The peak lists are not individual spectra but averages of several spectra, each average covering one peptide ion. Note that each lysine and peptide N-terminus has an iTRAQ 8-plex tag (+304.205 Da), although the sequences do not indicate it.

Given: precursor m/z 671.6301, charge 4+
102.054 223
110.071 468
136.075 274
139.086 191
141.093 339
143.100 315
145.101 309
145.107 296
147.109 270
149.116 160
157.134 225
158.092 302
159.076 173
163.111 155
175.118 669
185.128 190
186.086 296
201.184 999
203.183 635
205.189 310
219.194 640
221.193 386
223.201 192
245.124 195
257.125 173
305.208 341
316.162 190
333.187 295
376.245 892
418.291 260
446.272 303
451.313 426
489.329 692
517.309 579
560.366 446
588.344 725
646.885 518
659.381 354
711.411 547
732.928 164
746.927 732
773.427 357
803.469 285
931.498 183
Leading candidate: ALAGQKDEALFSANAAALASR, 99%
PTMs: only the fixed ones
Calculated mass: 2682.4914 Da
Cleavages seen: 15 of 20
Protein match: 5-methyltetrahydropteroyltriglutamate--homocysteine methyltransferase 1 (MS1, O50008)
Location: 367-387
Species: Arabidopsis thaliana
Assigned peaks: 175.118 is y1 +R, 333.187 is y3 +AS, 446.272 is y4 +L, 517.309 is y5 +A, 588.344 is y6 +A, 659.381 is y7 +A, 773.427 is y8 +N, 931.498 is y10 +SA, 376.245 is b1 +A, 489.329 is b2 +L, 560.366 is b3 +A, 646.885 is b7++, 711.411 is b8++ +E, 746.927 is b9++ +A, 803.469 is b10++ +L, 158.092 is y1-NH3, 245.124 is y2-NH3, 316.162 is y3-NH3, 157.134 is int(LA-CO), 159.076 is int(SA), 185.128 is int(LA), 186.086 is int(GQ), 257.125 is int(AGQ), 102.054 is Imm-E, 305.208 is whole tag

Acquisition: Source organism: Arabidopsis thaliana. Fragmentation method: HCD.